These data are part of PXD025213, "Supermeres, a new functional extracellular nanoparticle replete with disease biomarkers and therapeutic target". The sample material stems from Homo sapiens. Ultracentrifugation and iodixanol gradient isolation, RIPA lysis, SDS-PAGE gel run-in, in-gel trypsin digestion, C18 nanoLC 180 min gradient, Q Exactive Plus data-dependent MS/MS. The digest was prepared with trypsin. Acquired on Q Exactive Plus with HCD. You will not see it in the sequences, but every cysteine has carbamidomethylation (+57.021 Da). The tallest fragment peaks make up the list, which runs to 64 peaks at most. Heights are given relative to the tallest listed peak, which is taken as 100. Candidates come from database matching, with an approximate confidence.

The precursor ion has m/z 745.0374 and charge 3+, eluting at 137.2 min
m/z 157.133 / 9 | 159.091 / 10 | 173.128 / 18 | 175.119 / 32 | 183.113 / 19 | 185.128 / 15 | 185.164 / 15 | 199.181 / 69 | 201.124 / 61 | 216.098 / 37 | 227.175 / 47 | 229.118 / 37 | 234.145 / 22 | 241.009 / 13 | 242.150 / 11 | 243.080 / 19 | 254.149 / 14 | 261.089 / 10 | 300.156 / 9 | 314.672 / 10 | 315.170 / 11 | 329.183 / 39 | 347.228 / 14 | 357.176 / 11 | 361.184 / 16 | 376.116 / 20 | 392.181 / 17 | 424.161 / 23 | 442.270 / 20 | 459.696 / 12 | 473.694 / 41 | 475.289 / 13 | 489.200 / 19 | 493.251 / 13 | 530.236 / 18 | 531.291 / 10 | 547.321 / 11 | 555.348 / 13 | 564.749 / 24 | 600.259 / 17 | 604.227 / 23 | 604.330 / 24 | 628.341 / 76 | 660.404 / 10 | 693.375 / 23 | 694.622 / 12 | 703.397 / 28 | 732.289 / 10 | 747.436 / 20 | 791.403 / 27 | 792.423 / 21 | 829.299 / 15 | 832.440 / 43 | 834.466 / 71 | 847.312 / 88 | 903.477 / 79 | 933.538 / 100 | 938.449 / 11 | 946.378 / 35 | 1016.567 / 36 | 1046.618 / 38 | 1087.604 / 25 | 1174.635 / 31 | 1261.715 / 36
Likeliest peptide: (+42.01)-AM(+15.99)DLDQDVLSALAEVEQLSK 75%
Peak annotations:
y2 234.145
b2-H2O 243.080
b2 261.089
int(AEV) 300.156
int(QLS) 329.183
y3 347.228
int(LDQ) 357.176
b3 376.116
y4 475.289
b4 489.200
b5 604.227
y5 604.330
y6 703.397
b6 732.289
b7-H2O 829.299
y7 832.440
b7 847.312
y8 903.477
b8 946.378
y9 1016.567
y10 1087.604
y11 1174.635